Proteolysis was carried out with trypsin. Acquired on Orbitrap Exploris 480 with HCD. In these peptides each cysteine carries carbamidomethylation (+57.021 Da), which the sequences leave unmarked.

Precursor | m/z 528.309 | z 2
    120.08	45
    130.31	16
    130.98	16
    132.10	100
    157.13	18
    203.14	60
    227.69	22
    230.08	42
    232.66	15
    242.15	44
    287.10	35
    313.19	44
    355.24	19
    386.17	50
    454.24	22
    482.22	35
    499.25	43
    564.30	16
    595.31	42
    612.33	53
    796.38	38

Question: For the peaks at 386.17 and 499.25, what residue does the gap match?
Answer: The spacing of 113.08 matches leucine or isoleucine (L/I), whose residue mass is 113.08.

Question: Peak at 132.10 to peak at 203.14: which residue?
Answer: Observed 71.04, residue mass 71.04, matched to alanine (A).

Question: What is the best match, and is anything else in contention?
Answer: NDGVLLLQAL
ID confidence: 0.99
Next best: none close

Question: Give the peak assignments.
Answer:
132.10 → y1
203.14 → y2
612.33 → b6
386.17 → b4
242.15 → internal LQ
313.19 → y3-H2O
499.25 → b5
230.08 → b2
595.31 → b6-NH3
287.10 → b3
482.22 → b5-NH3

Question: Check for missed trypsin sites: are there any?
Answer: The peptide contains none.

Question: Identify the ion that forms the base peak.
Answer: m/z 132.10, ion y1, the last residue (L), charge 1+.